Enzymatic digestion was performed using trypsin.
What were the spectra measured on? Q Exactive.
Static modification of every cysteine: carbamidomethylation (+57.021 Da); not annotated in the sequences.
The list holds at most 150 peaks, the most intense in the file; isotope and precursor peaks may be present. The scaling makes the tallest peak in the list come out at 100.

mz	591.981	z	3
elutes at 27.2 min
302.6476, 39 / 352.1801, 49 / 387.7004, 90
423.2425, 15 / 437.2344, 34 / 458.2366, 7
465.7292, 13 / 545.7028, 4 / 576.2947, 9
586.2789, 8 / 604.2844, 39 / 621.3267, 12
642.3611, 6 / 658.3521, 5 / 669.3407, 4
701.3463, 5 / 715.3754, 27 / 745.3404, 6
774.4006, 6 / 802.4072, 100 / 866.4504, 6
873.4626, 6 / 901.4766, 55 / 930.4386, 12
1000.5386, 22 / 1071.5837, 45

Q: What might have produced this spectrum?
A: HELSHVAVVSGSIDAPR
Est. probability: 0.99
Other candidates: none close

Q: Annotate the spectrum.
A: b5^2+ 302.6476 | b6^2+ 352.1801 | b7^2+ 387.7004 | b8^2+ 437.2344 | y4 458.2366 | a5 576.2947 | b5-H2O 586.2789 | b5 604.2844 | y6 658.3521 | y7 715.3754 | b7 774.4006 | y8 802.4072 | b8 873.4626 | y9 901.4766 | y10 1000.5386 | y11 1071.5837

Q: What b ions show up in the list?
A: b5, b6, b7 and b8.

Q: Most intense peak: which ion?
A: The ion at m/z 802.4072 is y8, corresponding to the last 8 residues (SGSIDAPR), charge 1+.

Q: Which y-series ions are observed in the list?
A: y4, y6, y7, y8, y9, y10 and y11.

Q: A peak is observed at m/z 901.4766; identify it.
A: m/z 901.4766 is due to y9, that is, the last 9 residues (VSGSIDAPR), charge 1+.